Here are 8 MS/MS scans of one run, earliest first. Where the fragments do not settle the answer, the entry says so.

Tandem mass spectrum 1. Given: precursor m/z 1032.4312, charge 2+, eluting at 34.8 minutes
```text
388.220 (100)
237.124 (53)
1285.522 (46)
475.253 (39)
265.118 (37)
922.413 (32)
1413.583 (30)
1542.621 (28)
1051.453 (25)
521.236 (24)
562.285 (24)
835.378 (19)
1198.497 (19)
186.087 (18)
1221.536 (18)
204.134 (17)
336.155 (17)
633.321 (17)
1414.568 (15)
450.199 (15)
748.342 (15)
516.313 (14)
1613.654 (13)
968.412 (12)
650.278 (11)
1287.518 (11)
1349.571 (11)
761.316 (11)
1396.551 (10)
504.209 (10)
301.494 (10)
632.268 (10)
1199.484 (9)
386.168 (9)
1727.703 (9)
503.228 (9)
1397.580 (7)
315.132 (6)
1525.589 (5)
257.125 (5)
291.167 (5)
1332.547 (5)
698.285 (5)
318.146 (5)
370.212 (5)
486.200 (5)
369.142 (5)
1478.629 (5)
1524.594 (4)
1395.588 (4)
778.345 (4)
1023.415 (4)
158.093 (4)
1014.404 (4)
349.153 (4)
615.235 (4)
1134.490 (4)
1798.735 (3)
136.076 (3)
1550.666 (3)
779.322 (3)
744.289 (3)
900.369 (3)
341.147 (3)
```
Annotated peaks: 204.134 is y2 +GK; 291.167 is y3 +S; 388.220 is y4 +P; 475.253 is y5 +S; 562.285 is y6 +S; 633.321 is y7 +A; 748.342 is y8 +D; 835.378 is y9 +S; 922.413 is y10 +S; 1051.453 is y11 +E; 1198.497 is y12 +M[Oxidation]; 1285.522 is y13 +S; 1413.583 is y14 +Q; 1542.621 is y15 +E; 1613.654 is y16 +A; 1727.703 is y17 +N; 1798.735 is y18 +A; 265.118 is b2 +TY; 336.155 is b3 +A; 450.199 is b4 +N; 521.236 is b5 +A; 650.278 is b6 +E; 778.345 is b7 +Q; 370.212 is y4-H2O; 1134.490 is y12-CH4SO; 1396.551 is y14-NH3; 698.285 is y14-H2O²⁺; 1478.629 is y15-CH4SO; 1525.589 is y15-NH3; 318.146 is b3-H2O; 503.228 is b5-H2O; 504.209 is b5-NH3; 632.268 is b6-H2O; 761.316 is b7-NH3; 237.124 is a2; 1023.415 is p-NH3²⁺; 158.093 is internal AN-CO; 186.087 is internal AN; 257.125 is internal ANA; 315.132 is internal NAE; 349.153 is internal YAN; 386.168 is internal ANAE; 136.076 is Imm-Y
Rank 1: TYANAEQSM[Oxidation]ESSDASSPSGK selected as M+1 - 99%
Modified residues: oxidation on M9

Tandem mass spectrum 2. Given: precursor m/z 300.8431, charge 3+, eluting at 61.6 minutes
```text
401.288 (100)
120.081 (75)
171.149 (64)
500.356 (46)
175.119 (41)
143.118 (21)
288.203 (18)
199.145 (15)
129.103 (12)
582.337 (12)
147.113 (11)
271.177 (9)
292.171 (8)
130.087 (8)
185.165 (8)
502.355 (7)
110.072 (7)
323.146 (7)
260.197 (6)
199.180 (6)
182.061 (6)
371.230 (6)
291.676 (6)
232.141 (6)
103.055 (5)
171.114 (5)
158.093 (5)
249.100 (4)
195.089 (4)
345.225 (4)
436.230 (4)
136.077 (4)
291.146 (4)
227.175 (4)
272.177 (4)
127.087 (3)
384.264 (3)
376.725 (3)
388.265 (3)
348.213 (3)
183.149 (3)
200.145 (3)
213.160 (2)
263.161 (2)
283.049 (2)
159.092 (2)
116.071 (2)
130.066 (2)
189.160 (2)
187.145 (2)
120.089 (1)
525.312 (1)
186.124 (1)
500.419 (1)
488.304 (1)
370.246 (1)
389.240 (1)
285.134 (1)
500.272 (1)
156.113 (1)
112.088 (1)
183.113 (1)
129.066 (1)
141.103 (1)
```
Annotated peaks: 147.113 is y1 +K; 260.197 is y2 +L; 525.312 is y4 +HQ; 263.161 is y4²⁺; 582.337 is y5 +G; 291.676 is y5²⁺; 348.213 is y6²⁺ +L; 376.725 is y7²⁺ +G; 129.103 is y1-H2O; 130.087 is y1-NH3; 370.246 is y3-H2O; 371.230 is y3-NH3; 323.146 is internal GHQ; 436.230 is internal LGHQ; 110.072 is Imm-H; 120.081 is Imm-F
Rank 1: FGLGHQLK selected as M+1 - 95%
Modified residues: none

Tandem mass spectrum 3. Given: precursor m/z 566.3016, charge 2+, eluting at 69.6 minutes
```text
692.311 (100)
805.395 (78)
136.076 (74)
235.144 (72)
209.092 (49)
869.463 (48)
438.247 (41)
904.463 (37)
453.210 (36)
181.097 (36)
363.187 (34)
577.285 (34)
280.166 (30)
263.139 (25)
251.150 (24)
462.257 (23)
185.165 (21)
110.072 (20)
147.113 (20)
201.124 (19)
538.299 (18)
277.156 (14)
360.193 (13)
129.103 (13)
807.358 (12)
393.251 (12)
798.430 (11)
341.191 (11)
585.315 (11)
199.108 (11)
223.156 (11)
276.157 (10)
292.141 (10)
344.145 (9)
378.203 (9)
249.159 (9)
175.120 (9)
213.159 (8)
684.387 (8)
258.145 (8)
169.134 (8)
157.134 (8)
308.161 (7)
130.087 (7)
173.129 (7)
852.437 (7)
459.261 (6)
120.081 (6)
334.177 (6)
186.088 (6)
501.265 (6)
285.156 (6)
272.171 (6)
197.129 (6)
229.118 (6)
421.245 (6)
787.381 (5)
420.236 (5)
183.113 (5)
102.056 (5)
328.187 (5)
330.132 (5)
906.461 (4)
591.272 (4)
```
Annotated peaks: 147.113 is y1 +K; 341.191 is y2 +H[Carbamidomethyl]; 438.247 is y3 +P; 585.315 is y4 +F; 684.387 is y5 +V; 798.430 is y6 +N; 869.463 is y7 +A; 263.139 is b2 +YV; 334.177 is b3 +A; 129.103 is y1-H2O; 130.087 is y1-NH3; 420.236 is y3-H2O; 852.437 is y7-NH3; 235.144 is a2; 285.156 is internal VAN; 110.072 is Imm-H; 120.081 is Imm-F; 136.076 is Imm-Y
Rank 1: YVANVFPH[Carbamidomethyl]K - 90%
Modified residues: carbamidomethylation on H8

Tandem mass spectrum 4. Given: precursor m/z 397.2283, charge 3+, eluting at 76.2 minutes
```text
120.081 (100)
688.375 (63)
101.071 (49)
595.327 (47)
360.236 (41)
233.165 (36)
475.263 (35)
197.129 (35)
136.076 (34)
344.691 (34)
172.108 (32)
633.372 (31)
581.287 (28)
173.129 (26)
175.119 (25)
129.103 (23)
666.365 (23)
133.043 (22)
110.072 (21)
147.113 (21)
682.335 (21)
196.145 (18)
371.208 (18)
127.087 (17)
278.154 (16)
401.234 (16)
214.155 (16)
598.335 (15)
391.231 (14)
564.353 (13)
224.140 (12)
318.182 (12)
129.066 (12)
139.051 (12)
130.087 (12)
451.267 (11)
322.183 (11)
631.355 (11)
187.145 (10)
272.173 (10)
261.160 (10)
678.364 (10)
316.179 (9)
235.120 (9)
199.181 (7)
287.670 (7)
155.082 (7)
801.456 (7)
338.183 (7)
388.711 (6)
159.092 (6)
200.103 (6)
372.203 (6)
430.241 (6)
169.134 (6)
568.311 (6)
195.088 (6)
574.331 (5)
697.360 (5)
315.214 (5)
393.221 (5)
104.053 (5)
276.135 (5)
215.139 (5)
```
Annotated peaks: 175.119 is y1 +R; 360.236 is y2 +K[Carbamidomethyl]; 475.263 is y3 +D; 574.331 is y4 +V; 287.670 is y4²⁺; 631.355 is y5 +G; 316.179 is y5²⁺; 688.375 is y6 +G; 344.691 is y6²⁺; 801.456 is y7 +L; 401.234 is y7²⁺; 172.108 is y2-NH3²⁺; 224.140 is b2-H2O; 371.208 is b3-H2O; 598.335 is b6-H2O; 101.071 is a1; 214.155 is a2; 233.165 is internal IF-CO; 261.160 is internal IF; 318.182 is internal FLG; 120.081 is Imm-F
Rank 1: QIFLGGVDK[Carbamidomethyl]R - 75% or something else - 25%

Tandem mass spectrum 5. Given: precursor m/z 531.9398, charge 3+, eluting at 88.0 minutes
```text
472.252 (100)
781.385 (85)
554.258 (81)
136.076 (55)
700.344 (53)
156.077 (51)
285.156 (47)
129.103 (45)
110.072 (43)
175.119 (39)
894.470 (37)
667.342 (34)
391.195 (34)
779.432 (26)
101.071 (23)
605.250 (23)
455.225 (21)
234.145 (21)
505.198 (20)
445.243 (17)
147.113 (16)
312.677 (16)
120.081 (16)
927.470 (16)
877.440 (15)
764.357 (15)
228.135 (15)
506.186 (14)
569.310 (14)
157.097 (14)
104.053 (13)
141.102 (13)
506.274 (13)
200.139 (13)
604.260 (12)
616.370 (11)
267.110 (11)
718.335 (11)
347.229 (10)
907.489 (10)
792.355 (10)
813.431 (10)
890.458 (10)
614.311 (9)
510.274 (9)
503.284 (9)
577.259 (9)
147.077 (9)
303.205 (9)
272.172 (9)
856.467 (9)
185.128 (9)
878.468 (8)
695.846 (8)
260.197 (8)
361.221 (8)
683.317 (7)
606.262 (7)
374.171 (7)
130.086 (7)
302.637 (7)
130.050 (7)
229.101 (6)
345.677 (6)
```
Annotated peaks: 175.119 is y1 +R; 391.195 is y3 +TD; 554.258 is y4 +Y; 667.342 is y5 +L; 781.385 is y6 +N; 894.470 is y7 +I; 472.252 is b4; 569.310 is b5 +P; 285.156 is b5²⁺; 700.344 is b6 +M; 813.431 is b7 +I; 927.470 is b8 +N; 374.171 is y3-NH3; 764.357 is y6-NH3; 877.440 is y7-NH3; 695.846 is y12-H2O²⁺; 455.225 is b4-NH3; 683.317 is b6-NH3; 200.139 is internal IN-CO; 228.135 is internal IN; 229.101 is internal PM; 101.071 is Imm-Q; 104.053 is Imm-M; 136.076 is Imm-Y
Rank 1: K[Carbamidomethyl]TGQPMINLYTDR - 45% or [Carbamidomethyl]-KTGQPMINLYTDR - 5% or something else - 50%
These differ only in where the modification sits.

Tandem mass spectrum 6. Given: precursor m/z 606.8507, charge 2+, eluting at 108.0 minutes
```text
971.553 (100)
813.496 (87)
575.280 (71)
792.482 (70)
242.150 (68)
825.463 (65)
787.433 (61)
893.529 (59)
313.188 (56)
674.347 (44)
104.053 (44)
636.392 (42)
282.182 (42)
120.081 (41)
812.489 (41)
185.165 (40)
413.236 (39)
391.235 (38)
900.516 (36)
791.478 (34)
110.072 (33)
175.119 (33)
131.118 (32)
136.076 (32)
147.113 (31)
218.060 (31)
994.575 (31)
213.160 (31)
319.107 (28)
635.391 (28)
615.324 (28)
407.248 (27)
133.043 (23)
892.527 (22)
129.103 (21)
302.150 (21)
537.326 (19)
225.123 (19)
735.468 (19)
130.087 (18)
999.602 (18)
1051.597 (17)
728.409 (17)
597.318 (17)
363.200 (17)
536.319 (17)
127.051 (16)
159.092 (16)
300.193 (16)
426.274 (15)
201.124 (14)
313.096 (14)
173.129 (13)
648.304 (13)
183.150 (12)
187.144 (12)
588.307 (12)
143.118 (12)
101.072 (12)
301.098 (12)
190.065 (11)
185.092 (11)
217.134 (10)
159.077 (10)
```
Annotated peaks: 175.119 is y1 +R; 363.200 is y3 +ST; 575.280 is y5 +PD; 674.347 is y6 +V; 787.433 is y7 +L; 900.516 is y8 +L; 971.553 is y9 +A; 242.150 is b2 +LQ; 313.188 is b3 +A; 426.274 is b4 +L; 225.123 is b2-NH3; 101.072 is Imm-Q
Rank 1: LQALLVPDSTR - 99%
Modified residues: none

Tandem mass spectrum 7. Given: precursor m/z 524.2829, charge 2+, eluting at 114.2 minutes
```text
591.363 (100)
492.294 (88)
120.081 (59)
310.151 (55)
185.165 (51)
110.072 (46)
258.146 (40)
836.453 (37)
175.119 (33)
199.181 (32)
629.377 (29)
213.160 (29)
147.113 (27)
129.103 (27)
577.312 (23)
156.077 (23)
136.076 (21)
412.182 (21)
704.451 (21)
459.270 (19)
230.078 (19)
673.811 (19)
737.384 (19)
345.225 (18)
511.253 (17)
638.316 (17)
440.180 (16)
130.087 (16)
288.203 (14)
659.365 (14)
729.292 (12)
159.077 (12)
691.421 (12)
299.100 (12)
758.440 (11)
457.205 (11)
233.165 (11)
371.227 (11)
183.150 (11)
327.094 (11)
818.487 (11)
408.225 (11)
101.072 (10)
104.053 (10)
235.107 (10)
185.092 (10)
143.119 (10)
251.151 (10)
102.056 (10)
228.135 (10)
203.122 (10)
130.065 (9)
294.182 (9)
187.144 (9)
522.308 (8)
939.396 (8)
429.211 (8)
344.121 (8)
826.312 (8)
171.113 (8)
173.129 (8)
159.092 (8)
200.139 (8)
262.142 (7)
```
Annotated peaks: 175.119 is y1 +R; 288.203 is y2 +I; 345.225 is y3 +G; 492.294 is y4 +F; 591.363 is y5 +V; 704.451 is y6 +L; 818.487 is y7 +N; 230.078 is b3 +GGD; 344.121 is b4 +N; 457.205 is b5 +L; 327.094 is b4-NH3; 440.180 is b5-NH3; 429.211 is a5; 120.081 is Imm-F
Rank 1: GGDNLVFGIR - 99%
Modified residues: none

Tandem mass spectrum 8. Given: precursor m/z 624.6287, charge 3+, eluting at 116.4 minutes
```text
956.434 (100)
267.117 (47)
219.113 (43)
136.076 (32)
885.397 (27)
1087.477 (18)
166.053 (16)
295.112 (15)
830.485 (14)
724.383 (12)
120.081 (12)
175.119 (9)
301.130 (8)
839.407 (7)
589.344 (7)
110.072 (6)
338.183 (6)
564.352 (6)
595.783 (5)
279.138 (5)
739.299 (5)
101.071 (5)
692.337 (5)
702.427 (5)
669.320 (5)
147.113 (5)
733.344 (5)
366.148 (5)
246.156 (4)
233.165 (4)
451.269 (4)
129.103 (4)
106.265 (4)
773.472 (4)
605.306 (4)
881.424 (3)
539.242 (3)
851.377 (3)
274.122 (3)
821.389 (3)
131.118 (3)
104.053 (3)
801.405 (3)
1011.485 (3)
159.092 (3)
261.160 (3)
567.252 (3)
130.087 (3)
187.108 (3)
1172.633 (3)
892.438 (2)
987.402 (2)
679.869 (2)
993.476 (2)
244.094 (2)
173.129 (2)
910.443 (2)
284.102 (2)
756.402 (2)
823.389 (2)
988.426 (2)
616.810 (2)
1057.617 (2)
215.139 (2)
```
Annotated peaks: 166.053 is y1 +M[Oxidation]; 279.138 is y2 +L; 301.130 is b2 +YH; 851.377 is b7; 539.242 is b9²⁺ +PE; 595.783 is b10²⁺ +L; 669.320 is b11²⁺ +F; 733.344 is b12²⁺ +Q; 215.139 is y2-CH4SO; 823.389 is a7; 101.071 is Imm-Q; 104.053 is Imm-M; 110.072 is Imm-H; 120.081 is Imm-F; 136.076 is Imm-Y
Rank 1: YHLENGHPELFQQLM[Oxidation] - 90%
Modified residues: oxidation on M15

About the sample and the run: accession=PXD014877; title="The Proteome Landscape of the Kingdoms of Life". Sample conditions: organism: Gallus gallus; fraction: high-pH fraction 7. Proteins were cut into peptides with trypsin. Spectra were recorded on Q Exactive using HCD fragmentation.